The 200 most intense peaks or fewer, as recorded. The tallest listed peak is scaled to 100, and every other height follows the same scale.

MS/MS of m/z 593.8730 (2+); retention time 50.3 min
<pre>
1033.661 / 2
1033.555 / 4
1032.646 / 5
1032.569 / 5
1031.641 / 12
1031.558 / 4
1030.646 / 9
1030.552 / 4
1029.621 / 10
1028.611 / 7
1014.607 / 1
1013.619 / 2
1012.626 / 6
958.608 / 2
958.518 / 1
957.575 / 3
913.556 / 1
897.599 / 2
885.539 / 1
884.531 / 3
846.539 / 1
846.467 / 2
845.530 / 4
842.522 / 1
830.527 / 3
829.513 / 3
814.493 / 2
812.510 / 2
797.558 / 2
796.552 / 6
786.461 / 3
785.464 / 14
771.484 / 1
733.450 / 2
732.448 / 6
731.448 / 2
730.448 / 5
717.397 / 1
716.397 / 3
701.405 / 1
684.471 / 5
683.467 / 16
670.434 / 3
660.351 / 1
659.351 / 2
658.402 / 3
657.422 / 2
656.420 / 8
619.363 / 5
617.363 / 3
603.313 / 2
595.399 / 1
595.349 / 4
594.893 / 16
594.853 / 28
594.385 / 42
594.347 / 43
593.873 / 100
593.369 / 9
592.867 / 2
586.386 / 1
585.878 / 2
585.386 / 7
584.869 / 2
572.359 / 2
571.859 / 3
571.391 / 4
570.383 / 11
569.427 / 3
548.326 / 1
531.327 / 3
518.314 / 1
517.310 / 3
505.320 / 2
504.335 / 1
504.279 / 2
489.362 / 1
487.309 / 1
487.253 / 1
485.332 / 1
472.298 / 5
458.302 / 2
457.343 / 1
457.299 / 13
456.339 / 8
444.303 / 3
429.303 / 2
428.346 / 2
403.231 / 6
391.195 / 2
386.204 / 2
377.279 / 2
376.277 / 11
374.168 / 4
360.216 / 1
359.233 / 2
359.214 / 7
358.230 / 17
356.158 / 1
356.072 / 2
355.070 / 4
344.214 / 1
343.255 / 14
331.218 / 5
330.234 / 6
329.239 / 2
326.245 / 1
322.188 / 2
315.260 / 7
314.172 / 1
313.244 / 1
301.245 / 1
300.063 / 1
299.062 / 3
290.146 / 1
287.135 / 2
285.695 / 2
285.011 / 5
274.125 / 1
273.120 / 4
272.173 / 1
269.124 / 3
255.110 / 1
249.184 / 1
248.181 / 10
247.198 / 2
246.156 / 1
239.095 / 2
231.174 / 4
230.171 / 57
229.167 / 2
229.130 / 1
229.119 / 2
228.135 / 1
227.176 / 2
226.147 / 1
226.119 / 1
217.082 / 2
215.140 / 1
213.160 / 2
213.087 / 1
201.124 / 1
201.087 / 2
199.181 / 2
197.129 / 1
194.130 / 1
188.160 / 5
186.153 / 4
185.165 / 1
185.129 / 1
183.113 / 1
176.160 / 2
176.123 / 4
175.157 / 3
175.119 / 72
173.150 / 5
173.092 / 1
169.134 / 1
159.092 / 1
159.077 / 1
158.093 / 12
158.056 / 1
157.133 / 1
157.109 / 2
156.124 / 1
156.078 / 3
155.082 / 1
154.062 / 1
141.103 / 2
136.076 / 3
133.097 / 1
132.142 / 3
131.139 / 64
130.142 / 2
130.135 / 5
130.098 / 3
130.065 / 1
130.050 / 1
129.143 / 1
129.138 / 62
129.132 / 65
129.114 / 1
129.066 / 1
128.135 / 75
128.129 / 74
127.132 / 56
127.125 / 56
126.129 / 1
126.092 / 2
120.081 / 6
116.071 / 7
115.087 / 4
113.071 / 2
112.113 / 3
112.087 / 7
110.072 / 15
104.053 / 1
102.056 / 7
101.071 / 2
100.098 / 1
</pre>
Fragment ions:
| m/z | ion |
|---|---|
| 175.119 | y1 +R |
| 290.146 | y2 +D |
| 391.195 | y3 +T |
| 504.279 | y4 +L |
| 617.363 | y5 +L |
| 730.448 | y6 +I |
| 829.513 | y7 +V |
| 358.230 | b1 +(tmt)-Q |
| 457.299 | b2 +V |
| 570.383 | b3 +I |
| 683.467 | b4 +L |
| 796.552 | b5 +L |
| 897.599 | b6 +T |
| 1012.626 | b7 +D |
| 157.109 | y1-H2O |
| 158.093 | y1-NH3 |
| 273.120 | y2-NH3 |
| 374.168 | y3-NH3 |
| 487.253 | y4-NH3 |
| 330.234 | a1 |
| 429.303 | a2 |
| 584.869 | precursor-H2O 2+ |
| 593.873 | precursor 2+ |
| 326.245 | internal-VIL |
| 101.071 | immonium Q |
| 112.087 | immonium R-NH3 |
| 129.114 | immonium R |
| 230.171 | intact tag |
| 126.129 | tag reporter |
| 127.125 | tag reporter |
| 127.132 | tag reporter |
| 128.129 | tag reporter |
| 128.135 | tag reporter |
| 129.132 | tag reporter |
| 129.138 | tag reporter |
| 129.143 | tag reporter |
| 130.135 | tag reporter |
| 130.142 | tag reporter |
| 131.139 | tag reporter |
| 132.142 | tag reporter M+1 |
| 176.123 | y1 M+1 |
| 231.174 | intact tag M+1 |
| 274.125 | y2-NH3 M+1 |
| 359.233 | b1 M+1 |
| 458.302 | b2 M+1 |
| 571.391 | b3 M+1 |
| 684.471 | b4 M+1 |
| 731.448 | y6 M+1 |
| 797.558 | b5 M+1 |
Candidate: (tmt)-QVILLTDR (confidence 99%)
PTMs: a TMT 6/10/11-plex tag on the N-terminus | Formula: C50[13C]4H96N13[15N]O15 | Precursor error: +2.6 ppm | Intensity explained: 60% | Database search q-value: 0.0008 | Protein: Protein LYRIC (LOC100694567, I3KHV4) | Order taken from the database: none
Probable second peptide in the scan: (tmt)-ITVDLATAR [z=2] - y2 246.156, b2 444.303, y5 531.327, b4 658.402, b5 771.484, b6 842.522, y8 846.467, b8 1014.607

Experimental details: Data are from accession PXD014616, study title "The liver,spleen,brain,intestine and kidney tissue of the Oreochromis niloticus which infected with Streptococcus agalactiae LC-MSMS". The sample under study is from Oreochromis niloticus niloticus. Recorded for this sample: fraction: 5. The peptides come from proteins digested with trypsin. For these measurements the instrument was Q Exactive and fragmentation was done by HCD.